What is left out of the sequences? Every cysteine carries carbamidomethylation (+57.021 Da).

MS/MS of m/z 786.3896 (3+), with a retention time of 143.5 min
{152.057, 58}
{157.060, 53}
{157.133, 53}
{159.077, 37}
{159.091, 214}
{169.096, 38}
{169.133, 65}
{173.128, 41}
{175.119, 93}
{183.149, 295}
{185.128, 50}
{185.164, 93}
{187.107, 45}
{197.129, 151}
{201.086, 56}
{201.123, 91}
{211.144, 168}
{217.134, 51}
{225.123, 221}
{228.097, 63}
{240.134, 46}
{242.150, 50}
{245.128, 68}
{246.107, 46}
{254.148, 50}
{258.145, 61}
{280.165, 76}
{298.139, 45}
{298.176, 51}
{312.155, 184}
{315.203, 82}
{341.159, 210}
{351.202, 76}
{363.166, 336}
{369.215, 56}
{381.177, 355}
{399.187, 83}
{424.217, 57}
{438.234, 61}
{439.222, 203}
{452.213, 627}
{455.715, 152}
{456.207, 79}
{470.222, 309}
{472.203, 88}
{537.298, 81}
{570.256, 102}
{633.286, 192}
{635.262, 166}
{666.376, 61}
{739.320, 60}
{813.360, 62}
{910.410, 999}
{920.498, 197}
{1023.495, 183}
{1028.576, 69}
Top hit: (-17.03)-QLSSAYFPISASVIPGWMYEK 0.99
Chemical formula: C112H161N23O31S | Calculated mass: 2356.1450 Da | Share of listed intensity explained: 76% | Bonds covered: 10 of 20 | Species: Ruegeria pomeroyi | Precursor neutral mass: 2356.147 Da | Stretches of unproven order: Q1-L2, F7-V13, G16-W17, Y19-K21
Fragment matches: 159.077 = SA internal, 159.091 = imm. W, 169.096 = SV-18 internal, 173.128 = LS-28 internal, 183.149 = PI-28 internal, 187.107 = SV internal, 197.129 = a2, 201.123 = LS internal, 211.144 = PI internal, 217.134 = FP-28 internal, 225.123 = b2, 228.097 = SSA-18 internal, 245.128 = FP internal, 246.107 = SSA internal, 258.145 = y2-18, 280.165 = PIS-18 internal, 298.176 = PIS internal, 312.155 = b3, 341.159 = PGW internal, 369.215 = PISA internal, 381.177 = b4-18, 399.187 = b4, 439.222 = y3, 452.213 = b5-18, 455.715 = y7^2, 470.222 = b5, 472.203 = PGWM internal, 570.256 = y4, 633.286 = b6, 635.262 = PGWMY internal, 739.320 = y5-17, 813.360 = y6, 910.410 = y7, 1023.495 = y8

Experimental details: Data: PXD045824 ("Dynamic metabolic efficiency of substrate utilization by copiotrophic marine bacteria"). Species listed for the study: Alteromonas macleodii and Ruegeria pomeroyi DSS-3. Recorded for this sample: strain: DSS-3; material: cells; medium: acetate. Proteins were digested with trypsin. Acquisition instrument: Orbitrap Fusion.